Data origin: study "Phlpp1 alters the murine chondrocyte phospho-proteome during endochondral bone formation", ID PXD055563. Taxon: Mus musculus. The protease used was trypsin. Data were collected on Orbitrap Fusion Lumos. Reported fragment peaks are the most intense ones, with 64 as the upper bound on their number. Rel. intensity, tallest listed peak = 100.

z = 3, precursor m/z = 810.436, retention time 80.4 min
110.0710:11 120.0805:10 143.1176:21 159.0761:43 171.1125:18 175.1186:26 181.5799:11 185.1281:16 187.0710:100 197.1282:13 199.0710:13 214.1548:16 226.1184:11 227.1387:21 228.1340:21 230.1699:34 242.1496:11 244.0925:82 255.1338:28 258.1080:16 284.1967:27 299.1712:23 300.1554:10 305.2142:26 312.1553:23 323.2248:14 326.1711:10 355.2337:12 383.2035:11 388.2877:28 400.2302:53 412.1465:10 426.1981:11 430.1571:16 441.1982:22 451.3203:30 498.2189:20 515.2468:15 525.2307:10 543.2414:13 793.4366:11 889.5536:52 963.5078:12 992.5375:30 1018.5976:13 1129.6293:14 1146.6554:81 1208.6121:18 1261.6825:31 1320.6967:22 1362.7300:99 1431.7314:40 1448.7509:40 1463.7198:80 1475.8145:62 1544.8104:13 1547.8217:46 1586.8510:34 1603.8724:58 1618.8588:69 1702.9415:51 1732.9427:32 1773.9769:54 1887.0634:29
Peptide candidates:
1. DAGEGLLAVQITDQEGK(tmtpro)PQR 0.99
Chemical formula: C97[13C]7H174N28[15N]2O36 | Monoisotopic mass: 2428.2883 Da | Share of listed intensity explained: 63% | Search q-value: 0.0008 | Species: Mus musculus | Measured neutral mass: 2428.286 Da | Order not fixed by the main ion series: D1-A2, E4-G5, G16-K17, P18-Q19
Matched peaks:
143.1176: internal GL-CO
159.0761: a2
171.1125: internal GL
175.1186: y1
185.1281: internal LA
187.0710: b2
214.1548: internal QI-CO
226.1184: internal PQ
228.1340: internal VQ
242.1496: internal QI
244.0925: b3
258.1080: internal QE
284.1967: internal GLL
299.1712: internal AVQ
300.1554: internal EGL
305.2142: tag ion
355.2337: internal GLLA
383.2035: y3-NH3
400.2302: y3
412.1465: b5-H2O
430.1571: b5
515.2468: a6
525.2307: b6-H2O
543.2414: b6
793.4366: y11-H2O(2+)
889.5536: y5
1018.5976: y6
1129.6293: y7-NH3
1146.6554: y7
1261.6825: y8
1362.7300: y9
1475.8145: y10
1586.8510: y11-NH3
1603.8724: y11
1702.9415: y12
1773.9769: y13
1887.0634: y14